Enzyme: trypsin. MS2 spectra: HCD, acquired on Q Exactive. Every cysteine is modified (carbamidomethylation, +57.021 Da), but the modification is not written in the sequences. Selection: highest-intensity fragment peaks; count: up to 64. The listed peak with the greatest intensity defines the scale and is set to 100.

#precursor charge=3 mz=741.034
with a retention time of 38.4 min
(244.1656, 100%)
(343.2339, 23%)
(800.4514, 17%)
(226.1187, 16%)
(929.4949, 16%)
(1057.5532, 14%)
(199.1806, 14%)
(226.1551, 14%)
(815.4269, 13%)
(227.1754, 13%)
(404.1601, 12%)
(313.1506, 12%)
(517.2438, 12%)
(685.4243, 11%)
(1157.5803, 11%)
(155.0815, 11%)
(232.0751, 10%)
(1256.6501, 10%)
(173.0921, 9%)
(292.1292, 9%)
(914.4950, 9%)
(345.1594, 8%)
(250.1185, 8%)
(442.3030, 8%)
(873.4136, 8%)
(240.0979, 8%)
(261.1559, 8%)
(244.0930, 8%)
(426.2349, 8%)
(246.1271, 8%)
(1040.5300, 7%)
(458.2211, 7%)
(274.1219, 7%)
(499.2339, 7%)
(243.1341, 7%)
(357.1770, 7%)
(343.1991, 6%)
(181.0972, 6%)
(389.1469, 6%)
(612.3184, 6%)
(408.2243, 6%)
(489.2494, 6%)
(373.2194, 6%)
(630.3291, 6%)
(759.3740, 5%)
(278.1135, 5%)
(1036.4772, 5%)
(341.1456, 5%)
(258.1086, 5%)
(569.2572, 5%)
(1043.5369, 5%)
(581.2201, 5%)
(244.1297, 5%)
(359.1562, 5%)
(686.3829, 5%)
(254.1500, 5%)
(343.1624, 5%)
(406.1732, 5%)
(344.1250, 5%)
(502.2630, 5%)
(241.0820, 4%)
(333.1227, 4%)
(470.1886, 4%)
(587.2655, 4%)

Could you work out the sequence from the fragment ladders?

The precursor m/z of 741.034 at charge 3+ translates to a neutral mass of 2220.080 Da.

y series (read from the C-terminus; start 19.018, water plus a proton):
y2 244.1656: +225.1478 = a gap consistent with K + P
y3 343.2339: +99.0683 = V
y4 442.3030: +99.0691 = V
y ion 685.4243: +243.1213 = a gap consistent with D + K, or R + S
y ion 800.4514: +115.0271 = D
y ion 929.4949: +129.0435 = E
y ion 1057.5532: +128.0583 = Q
Beyond the last y ion, up to the whole peptide (MH+): 1163.53 = an unresolved gap

b series | from N-terminus | start H+ (1.007):
b2 173.0921: +172.0848 = a gap consistent with A + T
b3 244.1297: +71.0376 = A
b4 404.1601: +160.0304 = C(+57.02)
b5 517.2438: +113.0837 = L/I
b6 630.3291: +113.0853 = L/I
b7 759.3740: +129.0449 = E
b8 873.4136: +114.0396 = N
b9 1036.4772: +163.0636 = Y

Given the precursor mass, the b ion at 1036.4772 and the y ion at 1057.5532 break bonds that are 128.06 apart: Q

So far the sequence reads <gap 172.0848>ACLLENYQQED<gap 243.1213>VV<gap 225.1478>, with masses in place of the unread parts. Each L may be isoleucine.

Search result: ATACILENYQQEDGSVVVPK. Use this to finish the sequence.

- AT: calculated 172.085, observed 172.0848
- GSV: calculated 243.122, observed 243.1213
- PK: calculated 225.148, observed 225.1478
Total: 2220.073 Da calculated, 2220.080 Da from the precursor.

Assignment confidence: 99%
Peak assignments: 244.1656 -> y2 | 343.2339 -> y3 | 442.3030 -> y4 | 685.4243 -> y7 | 800.4514 -> y8 | 929.4949 -> y9 | 1057.5532 -> y10 | 173.0921 -> b2 | 244.1297 -> b3 | 404.1601 -> b4 | 517.2438 -> b5 | 630.3291 -> b6 | 759.3740 -> b7 | 873.4136 -> b8 | 1036.4772 -> b9 | 226.1551 -> y2-18 | 1040.5300 -> y10-17 | 155.0815 -> b2-18 | 226.1187 -> b3-18 | 499.2339 -> b5-18 | 612.3184 -> b6-18 | 489.2494 -> a5 | 199.1806 -> int. IL-28 | 227.1754 -> int. IL | 232.0751 -> int. AC | 240.0979 -> int. QE-18 | 243.1341 -> int. LE | 244.0930 -> int. EN | 246.1271 -> int. CI-28 | 250.1185 -> int. NY-28 | 258.1086 -> int. QE | 274.1219 -> int. CI | 278.1135 -> int. NY | 292.1292 -> int. YQ | 333.1227 -> int. TAC | 343.1991 -> int. GSVV | 345.1594 -> int. ACI | 357.1770 -> int. LEN | 359.1562 -> int. DGSV | 406.1732 -> int. NYQ